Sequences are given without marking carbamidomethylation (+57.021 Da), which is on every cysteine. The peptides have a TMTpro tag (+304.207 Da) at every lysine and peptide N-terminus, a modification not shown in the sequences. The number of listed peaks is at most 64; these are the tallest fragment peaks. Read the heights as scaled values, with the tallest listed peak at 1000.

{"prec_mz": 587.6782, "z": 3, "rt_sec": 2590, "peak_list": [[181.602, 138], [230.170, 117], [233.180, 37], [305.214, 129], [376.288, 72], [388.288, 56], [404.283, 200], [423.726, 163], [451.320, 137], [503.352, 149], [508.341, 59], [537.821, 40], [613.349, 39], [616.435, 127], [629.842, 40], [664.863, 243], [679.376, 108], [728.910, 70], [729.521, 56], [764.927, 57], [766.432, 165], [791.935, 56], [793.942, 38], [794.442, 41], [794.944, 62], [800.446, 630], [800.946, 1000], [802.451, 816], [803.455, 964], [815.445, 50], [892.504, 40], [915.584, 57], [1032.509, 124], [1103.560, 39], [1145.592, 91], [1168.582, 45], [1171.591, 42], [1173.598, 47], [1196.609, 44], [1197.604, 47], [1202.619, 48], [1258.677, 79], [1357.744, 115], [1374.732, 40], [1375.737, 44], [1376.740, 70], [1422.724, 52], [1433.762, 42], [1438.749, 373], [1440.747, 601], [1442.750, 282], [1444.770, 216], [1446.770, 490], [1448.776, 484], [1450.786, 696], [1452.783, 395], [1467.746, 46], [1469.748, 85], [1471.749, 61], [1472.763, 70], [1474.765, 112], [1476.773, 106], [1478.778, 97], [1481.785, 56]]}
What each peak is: no ion series assigned
Top hit: unassigned
Measured neutral mass: 1760.013 Da

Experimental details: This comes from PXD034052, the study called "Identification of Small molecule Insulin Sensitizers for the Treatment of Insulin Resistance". The sample is from Mus musculus. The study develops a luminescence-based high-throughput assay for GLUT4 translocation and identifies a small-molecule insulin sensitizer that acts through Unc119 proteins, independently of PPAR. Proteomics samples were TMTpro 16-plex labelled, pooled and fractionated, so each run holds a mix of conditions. The sample: multiplex: pooled TMTpro-16plex channels of mixed experimental conditions. The sample was digested using trypsin. The spectra come from Orbitrap Eclipse, and fragmentation was by HCD.